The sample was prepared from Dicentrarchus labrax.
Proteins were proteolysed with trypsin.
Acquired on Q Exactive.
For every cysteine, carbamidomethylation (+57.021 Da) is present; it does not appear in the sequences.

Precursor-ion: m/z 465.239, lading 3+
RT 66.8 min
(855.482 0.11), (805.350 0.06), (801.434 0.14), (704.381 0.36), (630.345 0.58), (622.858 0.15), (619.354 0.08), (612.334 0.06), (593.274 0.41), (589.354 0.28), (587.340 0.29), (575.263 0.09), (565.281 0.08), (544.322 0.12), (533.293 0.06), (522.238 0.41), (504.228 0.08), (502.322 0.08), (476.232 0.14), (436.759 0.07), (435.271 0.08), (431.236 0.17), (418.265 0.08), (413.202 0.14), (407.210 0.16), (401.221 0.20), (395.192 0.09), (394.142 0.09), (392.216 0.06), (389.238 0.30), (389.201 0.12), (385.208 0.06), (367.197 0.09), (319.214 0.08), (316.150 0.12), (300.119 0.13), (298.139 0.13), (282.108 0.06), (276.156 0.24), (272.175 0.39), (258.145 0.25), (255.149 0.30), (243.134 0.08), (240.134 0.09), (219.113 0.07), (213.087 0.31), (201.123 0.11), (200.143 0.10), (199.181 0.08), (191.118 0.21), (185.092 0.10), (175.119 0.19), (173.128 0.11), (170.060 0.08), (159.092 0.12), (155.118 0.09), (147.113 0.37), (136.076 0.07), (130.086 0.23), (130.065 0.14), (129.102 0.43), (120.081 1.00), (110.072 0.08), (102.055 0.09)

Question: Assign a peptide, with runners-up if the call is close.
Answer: KFMDAPDSLIEK
Estimated probability: 99%

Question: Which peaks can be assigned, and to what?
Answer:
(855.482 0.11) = unassigned, (805.350 0.06) = b7, (801.434 0.14) = y7, (704.381 0.36) = y6, (630.345 0.58) = unassigned, (622.858 0.15) = unassigned, (619.354 0.08) = unassigned, (612.334 0.06) = unassigned, (593.274 0.41) = b5, (589.354 0.28) = y5, (587.340 0.29) = unassigned, (575.263 0.09) = b5-H2O, (565.281 0.08) = a5, (544.322 0.12) = unassigned, (533.293 0.06) = unassigned, (522.238 0.41) = b4, (504.228 0.08) = b4-H2O, (502.322 0.08) = y4, (476.232 0.14) = unassigned, (436.759 0.07) = unassigned, (435.271 0.08) = unassigned, (431.236 0.17) = unassigned, (418.265 0.08) = unassigned, (413.202 0.14) = int(PDSL), (407.210 0.16) = b3, (401.221 0.20) = y7++, (395.192 0.09) = unassigned, (394.142 0.09) = int(FMD), (392.216 0.06) = y7-H2O++, (389.238 0.30) = y3, (389.201 0.12) = b3-H2O, (385.208 0.06) = unassigned, (367.197 0.09) = unassigned, (319.214 0.08) = unassigned, (316.150 0.12) = int(DSL), (300.119 0.13) = int(PDS), (298.139 0.13) = int(DSL-H2O), (282.108 0.06) = int(PDS-H2O), (276.156 0.24) = y2, (272.175 0.39) = unassigned, (258.145 0.25) = y2-H2O, (255.149 0.30) = unassigned, (243.134 0.08) = int(IE), (240.134 0.09) = unassigned, (219.113 0.07) = unassigned, (213.087 0.31) = int(PD), (201.123 0.11) = int(SL), (200.143 0.10) = unassigned, (199.181 0.08) = unassigned, (191.118 0.21) = unassigned, (185.092 0.10) = int(PD-CO), (175.119 0.19) = unassigned, (173.128 0.11) = int(SL-CO), (170.060 0.08) = unassigned, (159.092 0.12) = unassigned, (155.118 0.09) = unassigned, (147.113 0.37) = y1, (136.076 0.07) = unassigned, (130.086 0.23) = y1-NH3, (130.065 0.14) = unassigned, (129.102 0.43) = y1-H2O, (120.081 1.00) = imm F, (110.072 0.08) = unassigned, (102.055 0.09) = imm E

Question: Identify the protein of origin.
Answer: Epidermal retinal dehydrogenase 2 (LOC127370060, A0A8P4K722), residues 129 to 140.

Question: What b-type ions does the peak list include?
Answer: b3, b4, b5 and b7.

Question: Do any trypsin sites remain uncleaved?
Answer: Cleavage was missed after K1, for a total of 1.